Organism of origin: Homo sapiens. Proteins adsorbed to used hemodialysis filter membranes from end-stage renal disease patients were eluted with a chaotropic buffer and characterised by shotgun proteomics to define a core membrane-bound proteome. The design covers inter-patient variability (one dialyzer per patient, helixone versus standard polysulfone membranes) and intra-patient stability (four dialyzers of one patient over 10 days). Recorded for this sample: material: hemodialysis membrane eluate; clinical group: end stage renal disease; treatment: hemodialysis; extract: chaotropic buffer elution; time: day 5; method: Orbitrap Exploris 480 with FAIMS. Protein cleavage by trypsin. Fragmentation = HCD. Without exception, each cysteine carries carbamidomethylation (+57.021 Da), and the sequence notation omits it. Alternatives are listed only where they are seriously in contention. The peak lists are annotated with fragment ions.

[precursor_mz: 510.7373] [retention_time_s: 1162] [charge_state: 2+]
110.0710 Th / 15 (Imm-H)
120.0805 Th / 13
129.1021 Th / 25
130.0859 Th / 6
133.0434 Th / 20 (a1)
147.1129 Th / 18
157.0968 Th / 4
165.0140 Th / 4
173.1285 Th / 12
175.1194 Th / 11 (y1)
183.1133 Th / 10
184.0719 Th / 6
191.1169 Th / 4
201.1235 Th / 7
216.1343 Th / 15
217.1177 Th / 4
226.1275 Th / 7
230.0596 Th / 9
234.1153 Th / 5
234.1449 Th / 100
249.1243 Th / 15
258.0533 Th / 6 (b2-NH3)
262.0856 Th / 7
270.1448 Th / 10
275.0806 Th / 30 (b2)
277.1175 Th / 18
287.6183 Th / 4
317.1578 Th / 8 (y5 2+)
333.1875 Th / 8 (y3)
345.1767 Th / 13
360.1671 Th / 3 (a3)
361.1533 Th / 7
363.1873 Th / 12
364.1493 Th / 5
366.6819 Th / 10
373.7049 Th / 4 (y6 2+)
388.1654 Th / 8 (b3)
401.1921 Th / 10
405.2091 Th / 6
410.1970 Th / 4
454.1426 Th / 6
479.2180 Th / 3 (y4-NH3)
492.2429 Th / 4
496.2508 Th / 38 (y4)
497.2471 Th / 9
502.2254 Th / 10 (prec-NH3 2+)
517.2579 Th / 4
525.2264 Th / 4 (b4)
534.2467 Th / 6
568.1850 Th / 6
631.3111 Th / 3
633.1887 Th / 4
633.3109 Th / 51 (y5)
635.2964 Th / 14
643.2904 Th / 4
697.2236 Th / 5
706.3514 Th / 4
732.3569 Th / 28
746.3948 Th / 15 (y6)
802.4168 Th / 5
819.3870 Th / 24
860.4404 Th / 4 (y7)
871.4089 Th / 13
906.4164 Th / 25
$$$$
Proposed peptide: CNIHYTGR 99%
Mods: only the fixed ones
Monoisotopic mass: 1019.4607 Da
Error: -0.6 ppm
Explained intensity: 31%
Bond coverage: 6 of 7
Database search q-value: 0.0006
Protein: Lysyl oxidase homolog 1 (LOXL1, Q08397)
Taxon: Homo sapiens
Measured neutral mass: 1019.460 Da
Residues whose order the peaks leave open: T6-G7